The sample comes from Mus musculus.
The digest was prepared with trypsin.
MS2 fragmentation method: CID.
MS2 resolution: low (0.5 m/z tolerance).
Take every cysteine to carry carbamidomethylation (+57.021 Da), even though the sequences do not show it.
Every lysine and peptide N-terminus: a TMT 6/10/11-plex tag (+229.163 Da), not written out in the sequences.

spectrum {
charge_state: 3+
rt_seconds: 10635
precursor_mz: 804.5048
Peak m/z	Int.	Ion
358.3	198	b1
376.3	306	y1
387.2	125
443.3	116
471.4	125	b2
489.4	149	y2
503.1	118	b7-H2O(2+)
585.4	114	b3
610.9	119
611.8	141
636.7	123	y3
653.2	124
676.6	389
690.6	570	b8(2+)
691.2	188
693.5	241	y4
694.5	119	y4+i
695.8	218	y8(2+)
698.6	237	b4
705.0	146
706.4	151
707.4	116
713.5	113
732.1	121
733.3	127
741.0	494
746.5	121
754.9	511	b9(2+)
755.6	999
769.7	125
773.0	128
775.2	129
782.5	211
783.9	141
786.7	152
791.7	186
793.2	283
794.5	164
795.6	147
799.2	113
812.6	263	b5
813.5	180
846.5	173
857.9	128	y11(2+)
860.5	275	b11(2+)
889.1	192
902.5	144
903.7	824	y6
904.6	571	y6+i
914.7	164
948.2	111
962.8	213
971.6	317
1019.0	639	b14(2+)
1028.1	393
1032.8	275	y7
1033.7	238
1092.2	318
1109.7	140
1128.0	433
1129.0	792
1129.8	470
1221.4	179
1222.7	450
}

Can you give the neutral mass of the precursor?
M = (m/z − 1.00728) × 3 = 2410.493 Da.

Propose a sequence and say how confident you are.
QINLNPLKEPLGFIK
Posterior probability: 0.99
Alternative assignments: -